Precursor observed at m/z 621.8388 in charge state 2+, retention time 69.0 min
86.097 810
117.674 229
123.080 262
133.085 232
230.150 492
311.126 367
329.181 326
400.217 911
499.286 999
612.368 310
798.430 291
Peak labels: 86.097 L/I immonium | 230.150 a2 | 329.181 b3 | 400.217 b4 | 499.286 b5 | 612.368 b6 | 798.430 b8
Candidate sequences:
1. (cam)-SIAAVLADIAANG: 0.40

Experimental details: Derived from Amycolatopsis mediterranei S699. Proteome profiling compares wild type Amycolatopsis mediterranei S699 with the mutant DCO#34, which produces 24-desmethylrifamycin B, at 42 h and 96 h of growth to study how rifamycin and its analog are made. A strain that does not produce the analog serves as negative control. Cells lysed in SDS/DTT buffer with heat-freeze cycles and bead beating, acetone/TCA precipitation, trypsin digestion (in-solution or in-gel), nanoLC C18 reversed-phase with data-dependent MS/MS on an Orbitrap. Recorded for this sample: material: cells. Protein digestion was performed with trypsin. Measurements were performed with Q Exactive as the instrument.